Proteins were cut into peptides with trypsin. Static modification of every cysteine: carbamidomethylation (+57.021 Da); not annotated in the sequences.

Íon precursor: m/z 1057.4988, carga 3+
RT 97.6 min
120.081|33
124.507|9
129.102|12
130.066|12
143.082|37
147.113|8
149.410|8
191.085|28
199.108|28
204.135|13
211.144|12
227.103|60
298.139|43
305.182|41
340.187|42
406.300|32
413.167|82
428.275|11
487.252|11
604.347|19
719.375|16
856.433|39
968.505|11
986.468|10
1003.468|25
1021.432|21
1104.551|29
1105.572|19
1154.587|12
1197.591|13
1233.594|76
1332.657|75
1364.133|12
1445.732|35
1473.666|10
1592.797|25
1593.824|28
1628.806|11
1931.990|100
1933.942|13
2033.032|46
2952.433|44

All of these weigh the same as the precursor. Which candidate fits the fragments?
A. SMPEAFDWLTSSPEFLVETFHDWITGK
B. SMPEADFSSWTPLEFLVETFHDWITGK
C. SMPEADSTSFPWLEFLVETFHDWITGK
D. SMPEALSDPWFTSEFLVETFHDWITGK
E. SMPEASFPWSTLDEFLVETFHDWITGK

SMPEADFSSWTPLEFLVETFHDWITGK (B). Counting the matched b and y ions gives 12 for A, 14 for B, 12 for C, 12 for D and 12 for E.

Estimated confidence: 99%
Fragment ions:
120.081	imm F
129.102	y1-H2O
147.113	y1
191.085	a2
199.108	int(TP)
204.135	y2
211.144	int(PL)
227.103	int(PE)
298.139	int(PEA)
305.182	y3
340.187	int(PLE)
413.167	int(PEAD)
604.347	y5
719.375	y6
856.433	y7
986.468	y8-NH3
1104.551	y9
1233.594	y10
1332.657	y11
1445.732	y12
1592.797	y13
1931.990	y16
2033.032	y17
2952.433	y25